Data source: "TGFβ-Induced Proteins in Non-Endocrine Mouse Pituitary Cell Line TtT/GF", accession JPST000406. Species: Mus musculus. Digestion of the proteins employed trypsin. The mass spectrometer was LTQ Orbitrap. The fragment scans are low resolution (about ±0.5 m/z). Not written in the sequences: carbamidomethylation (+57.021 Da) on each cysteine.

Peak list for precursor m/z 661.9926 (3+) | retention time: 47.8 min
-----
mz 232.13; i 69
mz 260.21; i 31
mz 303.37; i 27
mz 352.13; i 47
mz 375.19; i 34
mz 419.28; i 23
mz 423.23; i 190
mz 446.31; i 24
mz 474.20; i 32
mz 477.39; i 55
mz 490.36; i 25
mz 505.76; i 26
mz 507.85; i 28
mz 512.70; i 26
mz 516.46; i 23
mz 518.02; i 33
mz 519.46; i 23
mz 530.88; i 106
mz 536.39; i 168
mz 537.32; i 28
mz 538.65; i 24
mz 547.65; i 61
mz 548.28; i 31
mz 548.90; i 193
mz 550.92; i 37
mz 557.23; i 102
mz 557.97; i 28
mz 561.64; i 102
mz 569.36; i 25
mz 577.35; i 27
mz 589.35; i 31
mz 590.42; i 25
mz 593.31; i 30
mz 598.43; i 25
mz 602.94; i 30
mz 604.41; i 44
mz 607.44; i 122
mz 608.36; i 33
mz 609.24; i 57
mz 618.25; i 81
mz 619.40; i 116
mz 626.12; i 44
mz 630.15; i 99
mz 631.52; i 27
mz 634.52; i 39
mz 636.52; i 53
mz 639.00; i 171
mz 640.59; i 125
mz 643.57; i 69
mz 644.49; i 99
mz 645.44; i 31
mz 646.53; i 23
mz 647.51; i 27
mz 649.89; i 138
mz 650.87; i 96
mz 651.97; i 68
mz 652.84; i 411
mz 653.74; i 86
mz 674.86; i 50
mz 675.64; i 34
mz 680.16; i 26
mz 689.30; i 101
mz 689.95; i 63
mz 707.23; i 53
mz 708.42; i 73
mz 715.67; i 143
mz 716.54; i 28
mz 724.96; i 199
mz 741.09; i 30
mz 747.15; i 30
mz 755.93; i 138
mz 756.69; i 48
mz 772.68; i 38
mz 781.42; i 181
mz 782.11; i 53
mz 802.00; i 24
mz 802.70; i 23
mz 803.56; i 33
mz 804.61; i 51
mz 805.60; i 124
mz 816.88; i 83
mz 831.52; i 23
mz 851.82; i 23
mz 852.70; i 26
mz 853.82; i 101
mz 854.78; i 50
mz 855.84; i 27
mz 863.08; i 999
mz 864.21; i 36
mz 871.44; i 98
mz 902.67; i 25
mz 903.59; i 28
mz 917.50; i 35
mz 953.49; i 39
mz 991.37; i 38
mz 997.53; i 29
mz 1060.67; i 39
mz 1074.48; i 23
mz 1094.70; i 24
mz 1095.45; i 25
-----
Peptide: CVDVR[+6.0201]PGYCYTALANGR[+6.0201] (firm, 99%)
Modified residues: a heavy SILAC label on R5 and a heavy SILAC label on R17
Formula: C71[13C]12H130N26O26S2
Calculated mass: 1982.9494 Da
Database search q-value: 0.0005
Peak identities:
- 863.08: y15(2+)
- 724.96: b12(2+)
- 423.23: y4
- 781.42: b13(2+)
- 639.00: b10(2+)
- 536.39: y5
- 755.93: y13(2+)
- 805.60: y14(2+)
- 607.44: y6
- 619.40: b5-17
- 557.23: b9(2+)
- 689.30: b11(2+)
- 871.44: y8
- 816.88: b14(2+)
- 618.25: b5-18
- 708.42: y7
- 232.13: a2
- 352.13: y3
- 953.49: b8
- 375.19: b3
- 608.36: y6 13C
- 474.20: b4
- 260.21: b2
- 537.32: y5 13C